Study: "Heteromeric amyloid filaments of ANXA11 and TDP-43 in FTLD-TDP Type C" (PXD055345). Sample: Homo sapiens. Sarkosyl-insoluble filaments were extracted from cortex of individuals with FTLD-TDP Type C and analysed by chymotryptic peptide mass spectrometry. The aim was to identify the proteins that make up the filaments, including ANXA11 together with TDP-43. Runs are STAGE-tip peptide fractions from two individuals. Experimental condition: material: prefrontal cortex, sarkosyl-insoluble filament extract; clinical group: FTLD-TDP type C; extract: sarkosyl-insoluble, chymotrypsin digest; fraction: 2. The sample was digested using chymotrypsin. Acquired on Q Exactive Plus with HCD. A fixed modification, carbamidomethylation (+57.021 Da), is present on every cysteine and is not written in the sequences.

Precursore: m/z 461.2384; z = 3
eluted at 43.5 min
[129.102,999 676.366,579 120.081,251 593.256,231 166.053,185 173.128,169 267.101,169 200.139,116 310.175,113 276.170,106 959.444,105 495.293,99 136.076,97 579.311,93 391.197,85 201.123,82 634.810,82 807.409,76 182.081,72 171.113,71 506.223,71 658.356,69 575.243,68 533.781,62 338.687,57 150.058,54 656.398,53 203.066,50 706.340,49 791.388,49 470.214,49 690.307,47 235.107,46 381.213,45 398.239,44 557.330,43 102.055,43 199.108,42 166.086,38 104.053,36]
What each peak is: y6 at 676.366, imm(F) at 120.081, a2 at 173.128, y2 at 310.175, int. PPTAK at 495.293, imm(Y) at 136.076, y5 at 579.311, int. DFK at 391.197, b2 at 201.123, y11++ at 634.810, y1 at 182.081, int. DFKD at 506.223, y6-H2O at 658.356, y9++ at 533.781, y6++ at 338.687, b6 at 706.340, y7 at 791.388, y3 at 381.213, int. PTAK at 398.239
Interpretation: ISDFKDPPTAKY (0.99)
Chemical formula: C64H96N14O20
Calculated mass: 1380.6925 Da
Share of listed intensity explained: 45%
Cleavages seen: 9 of 11
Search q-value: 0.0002
Precursor neutral mass: 1380.693 Da
Residues the ladder does not order: F4-K5, P8-T9